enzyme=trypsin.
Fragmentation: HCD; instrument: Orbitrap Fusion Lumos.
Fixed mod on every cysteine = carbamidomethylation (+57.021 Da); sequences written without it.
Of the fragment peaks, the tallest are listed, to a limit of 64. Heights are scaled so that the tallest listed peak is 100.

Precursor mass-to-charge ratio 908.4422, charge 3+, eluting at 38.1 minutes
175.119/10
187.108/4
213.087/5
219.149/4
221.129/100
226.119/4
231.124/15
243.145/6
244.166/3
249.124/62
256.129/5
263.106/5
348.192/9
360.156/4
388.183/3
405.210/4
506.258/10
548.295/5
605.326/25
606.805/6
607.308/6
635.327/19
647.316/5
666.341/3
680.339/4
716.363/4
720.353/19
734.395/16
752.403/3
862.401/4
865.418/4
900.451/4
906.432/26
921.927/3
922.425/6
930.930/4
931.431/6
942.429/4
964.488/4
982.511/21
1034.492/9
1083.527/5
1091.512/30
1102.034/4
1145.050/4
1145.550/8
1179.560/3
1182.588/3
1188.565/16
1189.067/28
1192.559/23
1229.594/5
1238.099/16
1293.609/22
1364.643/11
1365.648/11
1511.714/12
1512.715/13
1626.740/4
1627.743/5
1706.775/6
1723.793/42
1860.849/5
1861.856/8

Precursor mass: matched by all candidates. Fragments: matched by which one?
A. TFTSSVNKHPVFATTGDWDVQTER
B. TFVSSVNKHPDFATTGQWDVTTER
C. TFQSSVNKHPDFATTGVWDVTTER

Answer: B (TFVSSVNKHPDFATTGQWDVTTER). Match counts for b and y ions: 4 for A, 24 for B and 8 for C.

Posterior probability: 99%
Annotation: y1 (175.119); int VS (187.108); int PD (213.087); a2 (221.129); int NK (243.145); b2 (249.124); b3 (348.192); int PDF (360.156); y3-NH3 (388.183); y3 (405.210); y4 (506.258); y5 (605.326); b11(2+) (606.805); b11(2+) 13C (607.308); b12(2+) (680.339); y6 (720.353); y15(2+) (862.401); y7 (906.432); y16-H2O(2+) (921.927); y16-NH3(2+) (922.425); y16(2+) (930.930); y16(2+) 13C (931.431); b9-H2O (982.511); y8 (1034.492); y9 (1091.512); y20(2+) (1145.050); y20(2+) 13C (1145.550); y21-H2O(2+) (1179.560); y21(2+) (1188.565); y21(2+) 13C (1189.067); y10 (1192.559); y22-NH3(2+) (1229.594); y22(2+) (1238.099); y11 (1293.609); y12 (1364.643); y12 13C (1365.648); y13 (1511.714); y13 13C (1512.715); y14 (1626.740); y14 13C (1627.743); y15-NH3 (1706.775); y15 (1723.793); y16 (1860.849); y16 13C (1861.856)